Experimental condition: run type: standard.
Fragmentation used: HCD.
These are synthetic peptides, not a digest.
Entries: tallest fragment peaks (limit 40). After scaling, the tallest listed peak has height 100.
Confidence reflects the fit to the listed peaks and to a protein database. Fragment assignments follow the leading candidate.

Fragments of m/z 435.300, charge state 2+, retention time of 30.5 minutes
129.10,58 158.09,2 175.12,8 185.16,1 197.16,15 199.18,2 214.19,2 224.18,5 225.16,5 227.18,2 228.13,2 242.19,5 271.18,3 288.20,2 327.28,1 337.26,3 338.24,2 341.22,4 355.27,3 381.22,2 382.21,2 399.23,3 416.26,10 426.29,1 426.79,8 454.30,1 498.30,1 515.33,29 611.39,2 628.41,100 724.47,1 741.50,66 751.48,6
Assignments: 175.12 y1; 288.20 y2; 416.26 y3; 515.33 y4; 628.41 y5; 741.50 y6; 242.19 b2; 355.27 b3; 158.09 y1-NH3; 271.18 y2-NH3; 399.23 y3-NH3; 498.30 y4-NH3; 611.39 y5-NH3; 724.47 y6-NH3; 224.18 b2-H2O; 225.16 b2-NH3; 337.26 b3-H2O; 338.24 b3-NH3; 214.19 a2; 327.28 a3; 426.29 parent-H2O²⁺; 426.79 parent-NH3²⁺; 199.18 int(LL-CO); 227.18 int(LL); 228.13 int(VQ); 341.22 int(LVQ); 454.30 int(LLVQ)
Peptide matches:
1. KLLVQLR 99%
Mods: none | Calculated monoisotopic mass: 868.5858 Da | Explained intensity: 76% | Bond coverage: 6 of 6 | Precursor neutral mass: 868.585 Da